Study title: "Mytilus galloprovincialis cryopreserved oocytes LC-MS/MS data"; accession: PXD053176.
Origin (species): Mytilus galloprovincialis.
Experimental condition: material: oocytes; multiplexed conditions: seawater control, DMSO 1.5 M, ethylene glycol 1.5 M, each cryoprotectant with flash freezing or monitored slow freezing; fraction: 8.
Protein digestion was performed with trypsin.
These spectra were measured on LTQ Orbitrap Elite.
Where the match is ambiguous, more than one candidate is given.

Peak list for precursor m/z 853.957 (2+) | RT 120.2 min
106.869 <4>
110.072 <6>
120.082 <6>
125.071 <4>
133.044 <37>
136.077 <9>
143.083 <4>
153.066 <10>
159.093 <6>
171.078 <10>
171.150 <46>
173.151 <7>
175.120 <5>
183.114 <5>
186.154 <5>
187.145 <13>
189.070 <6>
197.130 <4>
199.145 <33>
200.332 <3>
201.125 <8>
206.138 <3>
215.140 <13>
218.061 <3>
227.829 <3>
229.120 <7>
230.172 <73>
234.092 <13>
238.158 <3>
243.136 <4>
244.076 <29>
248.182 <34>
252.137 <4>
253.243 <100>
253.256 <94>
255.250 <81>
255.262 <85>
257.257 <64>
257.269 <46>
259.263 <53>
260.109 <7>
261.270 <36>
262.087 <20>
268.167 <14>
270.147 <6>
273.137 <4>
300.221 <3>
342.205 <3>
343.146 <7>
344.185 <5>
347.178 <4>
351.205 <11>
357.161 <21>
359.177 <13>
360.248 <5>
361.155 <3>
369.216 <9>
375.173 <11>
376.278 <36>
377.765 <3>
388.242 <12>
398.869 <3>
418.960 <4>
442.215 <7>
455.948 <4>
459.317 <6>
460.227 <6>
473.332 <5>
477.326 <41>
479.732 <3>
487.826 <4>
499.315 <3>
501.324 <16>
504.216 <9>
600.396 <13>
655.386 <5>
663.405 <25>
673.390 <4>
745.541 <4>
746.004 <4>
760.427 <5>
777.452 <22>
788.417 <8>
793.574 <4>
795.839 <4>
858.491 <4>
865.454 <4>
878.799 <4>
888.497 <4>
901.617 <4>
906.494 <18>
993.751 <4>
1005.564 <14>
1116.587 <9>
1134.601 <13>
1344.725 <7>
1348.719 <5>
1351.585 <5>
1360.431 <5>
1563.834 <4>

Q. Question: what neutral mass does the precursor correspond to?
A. Take the m/z, subtract 1.00728, multiply what remains by 2, and you get 1705.899 Da.

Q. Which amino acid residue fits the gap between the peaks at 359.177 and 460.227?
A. Difference 101.050, in line with threonine (T) (residue mass 101.048).

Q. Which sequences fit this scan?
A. VVC(cam)TIEVENWTK(tmt)
Estimated probability: 99%
Close rivals: none in contention

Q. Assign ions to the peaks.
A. [(133.044, "C(cam) immonium"), (159.093, "W immonium"), (171.150, "a2"), (199.145, "b2"), (230.172, "intact tag"), (342.205, "internal IEV"), (343.146, "internal VC(cam)T-H2O"), (344.185, "internal TIE"), (357.161, "internal C(cam)TI-H2O"), (359.177, "b3"), (361.155, "internal VC(cam)T"), (375.173, "internal C(cam)TI"), (376.278, "y1"), (442.215, "b4-H2O"), (459.317, "y2-H2O"), (460.227, "b4"), (477.326, "y2"), (504.216, "internal C(cam)TIE"), (663.405, "y3"), (760.427, "y4-NH3"), (777.452, "y4"), (906.494, "y5"), (1005.564, "y6"), (1116.587, "y7-H2O"), (1134.601, "y7")]